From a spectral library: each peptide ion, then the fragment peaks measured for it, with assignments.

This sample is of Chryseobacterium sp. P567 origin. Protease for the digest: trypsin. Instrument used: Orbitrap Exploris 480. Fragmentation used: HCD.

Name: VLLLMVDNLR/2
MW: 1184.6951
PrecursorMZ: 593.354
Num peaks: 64
110.0710 7
115.0862 3
120.0805 29
136.0755 6
155.1177 3
158.0921 7 y1-NH3
169.1332 4
175.1187 35 y1
183.1125 6
185.1646 67 a2
190.0971 4
199.1803 22 internal LL-CO
202.0775 20
203.1210 4 internal MV-CO
213.1595 75 b2
217.1346 9
227.1752 16 internal LL
229.1668 4
230.1699 31
231.1152 3 internal MV
245.1291 10
248.1806 4
271.1761 3 y2-NH3
276.1013 5
281.2220 4
288.2032 4 y2
305.1605 7
315.2591 9
326.2435 17 b3
329.1444 4 internal VDN
340.2597 3 internal LLL
343.2537 17
345.1966 7
358.2136 3 internal LLM
375.2729 3
376.2757 9
383.2144 4
385.2189 5 y3-NH3
402.2456 32 y3
452.2279 3
492.2650 7
506.3172 15
517.2728 14 y4
523.3425 4
537.3409 7
549.2829 11
549.3599 6
565.3160 3
566.3079 100
599.3146 3 y5-NH3
616.3405 34 y5
620.3405 9
621.3436 66
718.3980 4
730.3554 3 y6-NH3
747.3806 76 y6
837.4696 4
844.3942 4
860.4637 62 y7
865.4650 6
973.5475 50 y8
1028.5190 4
1029.5197 9
1086.6337 6 y9
Match confidence: very strong

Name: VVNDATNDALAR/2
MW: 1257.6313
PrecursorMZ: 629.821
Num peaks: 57
110.0712 5
117.8346 5
157.1333 2
169.0978 2
171.1396 3
171.1491 100 a2
173.0923 3 internal AT
175.1188 18 y1
184.0717 3
185.0558 2
197.1646 3
199.1441 33 b2
202.0776 78
214.1193 5 internal VN
225.1605 5
229.1299 3 y2-NH3
230.0773 17 internal ND
230.1702 9
237.4648 2
246.1560 7 y2
248.1793 3
284.0890 3
301.1143 15 internal NDA
312.1184 3
313.1879 3 b3
329.1460 7 internal VND
342.2122 2 y3-NH3
345.6526 2
355.1629 3
359.2406 5 y3
369.0198 2
383.1554 3
384.1521 4
400.1846 4 internal VNDA
402.1619 10 internal NDAT
428.2141 5 b4
430.2776 42 y4
531.2977 9
545.3051 8 y5
620.8530 3
642.3247 5 y6-NH3
659.3464 26 y6
760.3932 44 y7
764.6194 2
813.4174 5 y8-H2O
831.4298 55 y8
946.4565 34 y9
956.4451 6
1025.4586 4
1042.4915 6 y10-H2O
1043.4753 19 y10-NH3
1060.5001 93 y10
1071.4740 5
1142.5441 4 y11-NH3
1159.5673 8 y11
1164.6177 6
1170.5328 5
Match confidence: very strong

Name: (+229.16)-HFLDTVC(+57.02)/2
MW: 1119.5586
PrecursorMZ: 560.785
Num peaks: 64
110.0711 72 imm(H)
110.0758 4
116.0164 6
120.0806 30 imm(F)
133.0430 25 imm(C(cam))
136.0755 20
162.0217 23
173.1284 4
179.0484 100 y1
179.0583 5
202.0776 67
217.0818 5 internal DT
229.1668 6
230.1702 55 cleaved tag
248.1805 25
249.1588 4
257.6518 18
278.1164 15 y2
300.1970 17
310.7078 7
314.1947 11
315.2596 5
339.2350 7 a1
343.2550 8
354.5325 5
367.2290 46 b1
371.7082 55 b4++
372.7597 5
376.2757 53
380.6954 9
405.2621 7
413.2268 28 b5-H2O++
418.2510 4
422.2307 6 b5++
433.2576 21
433.2943 4
448.7625 7
449.2841 4
450.2847 7
459.3138 6
460.7943 5
473.3291 8
486.3030 5 a2
491.6166 4
508.0022 5
514.2975 51 b2
521.2834 5
525.3368 5
533.3210 19
536.9716 12
537.3078 4
570.3435 5
587.3732 4
621.3217 5
622.3233 11
627.3817 21 b3
742.4079 73 b4
799.4338 10
804.9503 9
815.4641 10 a5
825.4446 28 b5-H2O
843.4541 25 b5
914.5303 8
924.5151 4 b6-H2O
Match confidence: very strong

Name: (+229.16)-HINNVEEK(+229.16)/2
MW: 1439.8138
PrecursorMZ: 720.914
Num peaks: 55
110.0710 6 imm(H)
111.9039 2
114.6607 3
133.2127 1
151.0976 3
155.1259 3
156.1230 3
158.1364 4
173.1494 12
175.1562 6
186.1529 3
202.0776 100
202.0897 5
229.1664 3
230.1702 88 cleaved tag
329.2409 3
339.2341 16 a1
367.2290 68 b1
376.2764 25 y1
390.1393 3
457.1061 3
480.3134 25 b2
483.2222 3
497.3371 3
505.3177 20 y2
594.3574 14 b3
634.3621 23 y3
664.3367 7
687.8849 7
688.8868 26
708.3989 21 b4
709.3876 5
711.9075 8 prec-H2O++
712.4015 44 prec-NH3++
733.4302 13 y4
779.4704 6 a5
807.4659 12 b5
847.4703 15 y5
936.5026 15 b6
944.4875 6 y6-NH3
961.5151 41 y6
1065.5590 12 b7
1074.5972 31 y7
1078.6841 3
1083.5601 7
1164.7467 4
1164.8840 3
1211.6516 20
1251.6549 4
1265.6779 5
1266.6733 9
1268.6803 7
1282.6892 16
1283.6913 34
1285.7046 51
Match confidence: very strong